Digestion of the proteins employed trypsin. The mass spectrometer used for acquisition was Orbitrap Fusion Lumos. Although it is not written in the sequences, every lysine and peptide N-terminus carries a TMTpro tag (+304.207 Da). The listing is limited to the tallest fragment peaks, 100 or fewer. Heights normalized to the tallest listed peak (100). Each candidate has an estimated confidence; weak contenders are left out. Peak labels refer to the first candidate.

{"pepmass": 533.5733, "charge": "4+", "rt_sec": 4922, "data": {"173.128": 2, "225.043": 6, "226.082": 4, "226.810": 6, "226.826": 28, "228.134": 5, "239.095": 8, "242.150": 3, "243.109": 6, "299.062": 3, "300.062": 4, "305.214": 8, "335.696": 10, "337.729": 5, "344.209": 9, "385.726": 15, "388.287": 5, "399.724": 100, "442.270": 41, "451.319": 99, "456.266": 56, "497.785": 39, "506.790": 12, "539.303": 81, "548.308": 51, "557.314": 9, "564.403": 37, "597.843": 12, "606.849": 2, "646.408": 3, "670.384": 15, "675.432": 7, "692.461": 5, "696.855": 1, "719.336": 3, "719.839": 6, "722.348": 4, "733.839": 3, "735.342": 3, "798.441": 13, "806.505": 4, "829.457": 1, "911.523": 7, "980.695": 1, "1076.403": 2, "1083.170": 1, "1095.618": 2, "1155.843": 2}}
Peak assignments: {"internal LN": 228.134, "internal QI": 242.150, "internal NQ": 243.109, "cleaved tag": 305.214, "b3²⁺": 335.696, "b4²⁺": 399.724, "b1": 442.270, "y1": 451.319, "b5²⁺": 456.266, "b6-H2O²⁺": 497.785, "b6²⁺": 506.790, "b7-H2O²⁺": 548.308, "b7²⁺": 557.314, "y2": 564.403, "b8-H2O²⁺": 597.843, "b8²⁺": 606.849, "b3": 670.384, "y3-NH3": 675.432, "y3": 692.461, "b4": 798.441, "y4": 806.505, "b5": 911.523, "b7-H2O": 1095.618}
Match: HIDQITTVLNQLK
Confidence in the match: secure, 99%
Mods: only the fixed ones
Elemental formula: C83[13C]14H165N21[15N]4O27
Theoretical neutral mass: 2130.2658 Da
Error: -0.8 ppm
Matched intensity: 73%
Cleavages seen: 11 of 12
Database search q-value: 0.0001
Residues whose order the peaks leave open: I2-D3